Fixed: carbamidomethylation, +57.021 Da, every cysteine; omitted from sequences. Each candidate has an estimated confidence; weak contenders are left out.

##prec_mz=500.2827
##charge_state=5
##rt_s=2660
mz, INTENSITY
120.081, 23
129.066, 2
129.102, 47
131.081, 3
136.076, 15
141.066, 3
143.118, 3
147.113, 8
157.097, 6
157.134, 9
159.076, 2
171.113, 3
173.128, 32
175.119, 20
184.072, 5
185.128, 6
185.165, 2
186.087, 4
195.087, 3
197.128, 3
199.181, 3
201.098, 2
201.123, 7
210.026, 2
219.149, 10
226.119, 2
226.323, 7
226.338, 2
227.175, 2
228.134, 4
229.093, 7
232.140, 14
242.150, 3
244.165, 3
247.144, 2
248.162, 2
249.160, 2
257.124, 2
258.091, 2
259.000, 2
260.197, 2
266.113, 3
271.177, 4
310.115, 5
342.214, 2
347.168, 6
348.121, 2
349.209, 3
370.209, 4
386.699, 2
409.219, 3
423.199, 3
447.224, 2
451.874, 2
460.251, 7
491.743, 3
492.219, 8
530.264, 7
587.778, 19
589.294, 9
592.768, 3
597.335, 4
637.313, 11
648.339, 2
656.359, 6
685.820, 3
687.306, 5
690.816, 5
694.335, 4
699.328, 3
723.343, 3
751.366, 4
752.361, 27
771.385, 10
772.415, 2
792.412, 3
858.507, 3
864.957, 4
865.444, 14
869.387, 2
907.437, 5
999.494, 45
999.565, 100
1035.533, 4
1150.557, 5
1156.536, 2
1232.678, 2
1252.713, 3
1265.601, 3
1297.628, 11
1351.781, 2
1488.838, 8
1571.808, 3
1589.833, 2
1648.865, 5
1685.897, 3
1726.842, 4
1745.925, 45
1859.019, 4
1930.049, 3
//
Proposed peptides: {"GVLGGALAIPCHVHHLRPPPSRR": "90%"}
Modified residues: only the fixed ones
Elemental formula: C110H181N39O26S
Matched intensity: 19%
Cleavages seen: 9 of 22
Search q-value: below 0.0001
Species: Rattus norvegicus
Precursor neutral mass: 2496.377 Da
Fragment assignments: 175.119 y1, 1252.713 y10, 1351.781 y11, 1488.838 y12, 1648.865 y13, 1745.925 y14, 1859.019 y15, 1930.049 y16, 157.097 b2, 864.957 y14-NH3++, 129.102 a2

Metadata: Origin (species): Rattus norvegicus. The sample: strain: Brown Norway; material: visual cortex. Proteins were proteolysed with trypsin. Instrument of acquisition: Orbitrap Exploris 480.